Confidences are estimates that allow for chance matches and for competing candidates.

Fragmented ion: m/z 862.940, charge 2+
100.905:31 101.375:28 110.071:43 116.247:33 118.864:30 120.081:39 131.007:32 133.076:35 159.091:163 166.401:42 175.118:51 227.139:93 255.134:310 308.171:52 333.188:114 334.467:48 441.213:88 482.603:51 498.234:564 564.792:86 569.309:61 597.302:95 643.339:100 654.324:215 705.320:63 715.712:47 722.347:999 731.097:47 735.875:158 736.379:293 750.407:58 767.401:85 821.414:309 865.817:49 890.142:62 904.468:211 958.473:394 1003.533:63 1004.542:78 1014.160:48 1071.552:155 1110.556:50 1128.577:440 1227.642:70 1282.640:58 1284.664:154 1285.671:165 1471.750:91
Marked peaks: 175.118 (y1 +R), 333.188 (y3 +TG), 722.347 (y6 +PYE), 821.414 (y7 +V), 958.473 (y8 +H), 1071.552 (y9 +L), 1128.577 (y10 +G), 564.792 (y10²⁺), 1227.642 (y11 +V), 1284.664 (y12 +G), 735.875 (y13²⁺ +W), 255.134 (b2 +[+26.0157]-LD), 441.213 (b3 +W), 498.234 (b4 +G), 597.302 (b5 +V), 654.324 (b6 +G), 767.401 (b7 +L), 904.468 (b8 +H), 1003.533 (b9 +V), 705.320 (y6-NH3), 1110.556 (y10-H2O), 227.139 (a2), 569.309 (a5), 308.171 (int(GLH)), 110.071 (imm(H)), 159.091 (imm(W)), 1004.542 (b9 iso1), 1285.671 (y12 iso1)
Peptide candidates: {"[+26.0157]-LDWGVGLHVPYETGR": 0.90}
PTMs: an acetaldehyde adduct on the N-terminus
Theoretical neutral mass: 1723.8682 Da
Matched intensity: 81%
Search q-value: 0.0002
Residues the ladder does not order: L1-D2, P10-E12, T13-G14

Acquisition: The material is from Prevotella intermedia ATCC 25611 = DSM 20706. The sample: strain: ATCC 25611. Cleaved with trypsin. The spectra were recorded on Orbitrap Fusion Lumos.